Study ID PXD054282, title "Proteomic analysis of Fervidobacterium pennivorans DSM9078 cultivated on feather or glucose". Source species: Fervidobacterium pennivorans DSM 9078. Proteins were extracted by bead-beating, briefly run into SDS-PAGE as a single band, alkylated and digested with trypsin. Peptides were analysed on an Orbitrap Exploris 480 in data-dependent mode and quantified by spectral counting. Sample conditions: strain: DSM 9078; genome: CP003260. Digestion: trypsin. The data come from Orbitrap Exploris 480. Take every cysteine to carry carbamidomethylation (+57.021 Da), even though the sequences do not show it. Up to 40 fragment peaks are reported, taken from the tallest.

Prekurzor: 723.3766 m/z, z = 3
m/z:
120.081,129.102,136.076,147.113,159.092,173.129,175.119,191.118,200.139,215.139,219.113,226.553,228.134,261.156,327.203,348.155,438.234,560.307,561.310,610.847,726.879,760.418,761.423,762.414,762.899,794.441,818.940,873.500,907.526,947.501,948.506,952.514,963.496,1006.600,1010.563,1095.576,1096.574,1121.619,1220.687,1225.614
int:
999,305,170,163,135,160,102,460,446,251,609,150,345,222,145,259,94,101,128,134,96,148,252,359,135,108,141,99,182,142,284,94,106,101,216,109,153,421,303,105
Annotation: {"y1": 175.119, "y7": 873.500, "y8": 1010.563, "y12^2": 726.879, "y14^2": 818.940, "y17^2": 963.496, "a2": 215.139, "internal NVL": 327.203, "imm F": 120.081}
ID: ELTGMLAGTFHHVCNVLLR
Confidence in the match: 0.90
Mass error: +2.3 ppm; Cleavages seen: 6 of 18; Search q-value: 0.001; Protein: DNA 3'-5' helicase (Ferpe_0950, H9UC17); Residues: 100-118; Organism: Fervidobacterium pennivorans; Observed mass: 2167.108 Da; Order not fixed by the main ion series: E1-L2, T3-M5, L6-A7, G8-H11, V13-L18